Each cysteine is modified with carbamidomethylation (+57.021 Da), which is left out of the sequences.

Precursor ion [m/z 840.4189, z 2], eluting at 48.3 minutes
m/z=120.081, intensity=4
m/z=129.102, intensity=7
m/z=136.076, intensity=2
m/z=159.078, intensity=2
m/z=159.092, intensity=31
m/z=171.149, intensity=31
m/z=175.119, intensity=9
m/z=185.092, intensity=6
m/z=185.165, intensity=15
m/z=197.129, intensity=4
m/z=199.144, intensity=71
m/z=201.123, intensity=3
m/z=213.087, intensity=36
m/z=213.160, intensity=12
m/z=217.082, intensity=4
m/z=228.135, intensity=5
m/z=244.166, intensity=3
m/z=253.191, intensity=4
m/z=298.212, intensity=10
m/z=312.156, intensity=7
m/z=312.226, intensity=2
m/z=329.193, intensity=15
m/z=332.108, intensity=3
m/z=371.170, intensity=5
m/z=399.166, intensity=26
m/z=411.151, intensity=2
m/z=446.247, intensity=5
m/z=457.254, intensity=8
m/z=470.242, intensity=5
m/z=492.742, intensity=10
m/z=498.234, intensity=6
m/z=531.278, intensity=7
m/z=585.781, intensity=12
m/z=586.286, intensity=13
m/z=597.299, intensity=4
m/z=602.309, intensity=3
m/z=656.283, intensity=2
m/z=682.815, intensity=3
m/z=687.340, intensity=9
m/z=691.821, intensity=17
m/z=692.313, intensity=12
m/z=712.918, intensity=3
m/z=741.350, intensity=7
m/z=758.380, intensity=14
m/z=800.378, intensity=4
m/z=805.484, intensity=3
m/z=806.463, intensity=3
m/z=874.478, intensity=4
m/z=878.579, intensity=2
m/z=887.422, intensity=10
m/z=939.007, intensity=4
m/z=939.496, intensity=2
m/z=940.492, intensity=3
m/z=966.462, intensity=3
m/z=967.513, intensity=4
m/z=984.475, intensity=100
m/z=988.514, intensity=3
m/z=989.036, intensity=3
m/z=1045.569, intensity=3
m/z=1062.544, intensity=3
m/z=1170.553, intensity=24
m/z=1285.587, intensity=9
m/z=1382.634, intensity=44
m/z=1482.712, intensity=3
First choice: VVVPDWPEATEQPGR
Confidence: 0.90
Next best: none found
Formula: C75H114N20O24
Precursor error: -4.9 ppm
Intensity explained: 77%
Bonds covered: 11 of 14
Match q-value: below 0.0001
Species: Frankia alni
Residues whose order the peaks leave open: T10-E11, P13-G14
Interpreted peaks: 175.119 y1; 329.193 y3; 457.254 y4; 687.340 y6; 758.380 y7; 887.422 y8; 984.475 y9; 492.742 y9 2+; 1170.553 y10; 585.781 y10 2+; 1285.587 y11; 1382.634 y12; 691.821 y12 2+; 741.350 y13 2+; 199.144 b2; 298.212 b3; 966.462 y9-H2O; 682.815 y12-H2O 2+; 171.149 a2; 185.092 int(PD-CO); 197.129 int(VP); 213.087 int(PD); 312.156 int(VPD); 399.166 int(PDW); 498.234 int(VPDW); 159.092 immonium W; 586.286 y10 2+ M+1

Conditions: The material is from Frankia alni ACN14a. Conditions of this sample: strain: ACN14a. The peptides come from proteins digested with trypsin. Measurements were performed with Q Exactive as the instrument.